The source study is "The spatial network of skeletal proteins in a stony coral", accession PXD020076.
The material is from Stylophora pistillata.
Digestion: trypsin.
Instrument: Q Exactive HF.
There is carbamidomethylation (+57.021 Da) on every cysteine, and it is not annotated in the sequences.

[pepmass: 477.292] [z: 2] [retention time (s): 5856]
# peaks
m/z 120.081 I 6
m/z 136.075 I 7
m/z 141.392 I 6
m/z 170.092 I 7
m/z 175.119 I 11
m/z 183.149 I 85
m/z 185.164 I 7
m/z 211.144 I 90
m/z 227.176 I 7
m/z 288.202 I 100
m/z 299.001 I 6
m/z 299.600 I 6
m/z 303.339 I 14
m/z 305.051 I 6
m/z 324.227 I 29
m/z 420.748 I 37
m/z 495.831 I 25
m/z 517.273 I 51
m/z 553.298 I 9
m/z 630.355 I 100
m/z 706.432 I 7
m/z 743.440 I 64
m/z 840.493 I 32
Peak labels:
288.202  y2
630.355  y5
211.144  b2
183.149  a2
743.440  y6
420.748  y7^2
840.493  y7
324.227  b3
175.119  y1
553.298  b5
227.176  int. IL
Putative peptide: LPLDNILR (99%)
Elemental formula: C43H76N12O12
Theoretical neutral mass: 952.5706 Da
Backbone bonds with an ion: 6 of 7
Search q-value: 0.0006
Protein: Uncharacterized protein (AWC38_SpisGene10081, A0A2B4S9P2)
Location: 297-304
Measured neutral mass: 952.569 Da